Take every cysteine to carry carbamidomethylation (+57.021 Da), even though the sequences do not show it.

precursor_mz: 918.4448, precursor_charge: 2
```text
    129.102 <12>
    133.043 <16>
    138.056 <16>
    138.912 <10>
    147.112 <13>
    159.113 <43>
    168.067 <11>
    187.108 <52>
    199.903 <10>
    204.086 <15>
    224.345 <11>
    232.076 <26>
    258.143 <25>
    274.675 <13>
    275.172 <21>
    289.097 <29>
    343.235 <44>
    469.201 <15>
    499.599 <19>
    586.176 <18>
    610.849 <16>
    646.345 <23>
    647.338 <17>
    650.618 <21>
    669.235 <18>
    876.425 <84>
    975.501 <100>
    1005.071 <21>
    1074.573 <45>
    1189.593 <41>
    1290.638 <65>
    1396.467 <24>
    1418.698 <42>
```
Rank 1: SVACQTDVVTESTDPVK
Certainty: confident
Mods: only the fixed ones
Molecular formula: C75H126N20O31S
Calculated mass: 1834.8619 Da
Precursor mass error: +7.2 ppm
Bonds covered: 11 of 16
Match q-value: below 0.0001
Species: Mus musculus
Residues whose order the peaks leave open: S1-V2, T10-E11, S12-D14, P15-V16
Fragment matches:
m/z 129.10: y1-18
m/z 133.04: C(cam) immonium
m/z 147.11: y1
m/z 159.11: a2
m/z 187.11: b2
m/z 232.08: internal AC
m/z 258.14: b3
m/z 289.10: internal CQ
m/z 343.24: y3
m/z 646.35: y6
m/z 876.43: y8
m/z 975.50: y9
m/z 1074.57: y10
m/z 1189.59: y11
m/z 1290.64: y12
m/z 1418.70: y13

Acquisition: organism=Mus musculus. The study tests a simple gas-curtain device (NanoBlow) that keeps contaminant ions out of the mass spectrometer inlet during nanoLC-MS. A mouse brain tryptic digest was injected repeatedly at two peptide loads to follow contaminant build-up and peptide identifications over many injections. Digested with trypsin. The measurements used Q Exactive as the mass spectrometer and HCD for fragmentation.